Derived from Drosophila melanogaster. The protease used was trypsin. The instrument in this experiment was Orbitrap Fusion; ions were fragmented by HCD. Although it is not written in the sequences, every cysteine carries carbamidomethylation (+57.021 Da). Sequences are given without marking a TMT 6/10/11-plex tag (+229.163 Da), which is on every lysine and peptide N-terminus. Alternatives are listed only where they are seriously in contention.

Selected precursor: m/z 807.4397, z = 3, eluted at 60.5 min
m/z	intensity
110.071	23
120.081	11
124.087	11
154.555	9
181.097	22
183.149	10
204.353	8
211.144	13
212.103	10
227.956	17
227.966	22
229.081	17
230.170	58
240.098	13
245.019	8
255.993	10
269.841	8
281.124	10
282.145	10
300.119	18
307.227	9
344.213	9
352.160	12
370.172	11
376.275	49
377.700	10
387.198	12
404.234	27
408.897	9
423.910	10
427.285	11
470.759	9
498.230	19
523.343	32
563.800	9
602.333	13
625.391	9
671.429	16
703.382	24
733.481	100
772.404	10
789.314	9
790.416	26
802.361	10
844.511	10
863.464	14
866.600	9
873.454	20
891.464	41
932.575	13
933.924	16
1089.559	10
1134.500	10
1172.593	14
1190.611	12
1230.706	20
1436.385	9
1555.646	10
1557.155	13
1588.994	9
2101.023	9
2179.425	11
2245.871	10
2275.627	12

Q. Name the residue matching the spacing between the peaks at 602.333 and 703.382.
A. The interval measures 101.049 and matches threonine (T), residue mass 101.048.

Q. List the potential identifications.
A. SSPTTSTPTTPGGSAQPLFK (0.99)

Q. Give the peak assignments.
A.
376.275  y1
523.343  y2
733.481  y4
932.575  y6
1230.706  y10
404.234  b2
602.333  b4
703.382  b5
790.416  b6
891.464  b7
1089.559  b9
1190.611  b10
844.511  y5-NH3
772.404  b6-H2O
873.454  b7-H2O
1172.593  b10-H2O
863.464  a7
183.149  internal-PL-CO
211.144  internal-PL
212.103  internal-PGG
370.172  internal-PGGSA
498.230  internal-PGGSAQ
120.081  Imm-F
230.170  whole tag